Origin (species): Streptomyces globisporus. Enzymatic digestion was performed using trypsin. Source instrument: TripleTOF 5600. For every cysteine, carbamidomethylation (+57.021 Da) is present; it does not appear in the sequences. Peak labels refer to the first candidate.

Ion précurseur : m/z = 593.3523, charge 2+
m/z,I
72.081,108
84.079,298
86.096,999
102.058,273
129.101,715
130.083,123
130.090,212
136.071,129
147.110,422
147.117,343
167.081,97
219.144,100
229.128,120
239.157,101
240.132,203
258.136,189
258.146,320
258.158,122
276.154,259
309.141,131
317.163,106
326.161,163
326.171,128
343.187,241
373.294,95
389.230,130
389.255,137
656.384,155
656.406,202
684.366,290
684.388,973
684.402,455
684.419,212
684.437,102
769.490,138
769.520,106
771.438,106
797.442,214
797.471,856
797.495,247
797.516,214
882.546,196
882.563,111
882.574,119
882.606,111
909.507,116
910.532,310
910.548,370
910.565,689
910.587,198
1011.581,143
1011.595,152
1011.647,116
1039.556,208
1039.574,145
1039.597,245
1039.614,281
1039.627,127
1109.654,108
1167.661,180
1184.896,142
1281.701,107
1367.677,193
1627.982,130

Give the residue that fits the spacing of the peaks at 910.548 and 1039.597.
Gap of 129.049 observed, consistent with residue mass 129.043 for glutamate (E).

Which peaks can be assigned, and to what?
147.110 y(1)
276.154 y(2)
343.187 b(2)
684.388 b(5)
797.471 b(6)
910.548 b(7)
1039.597 b(8)
129.101 y(1)-H2O
258.146 y(2)-H2O
326.161 b(2)-NH3
656.384 a(5)
1011.595 a(8)
72.081 imm(V)
86.096 imm(L/I)

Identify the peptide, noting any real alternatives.
WRIVEILEK 0.99

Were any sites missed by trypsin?
Missed cleavage count: 1; located after R2.

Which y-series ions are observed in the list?
y1 and y2.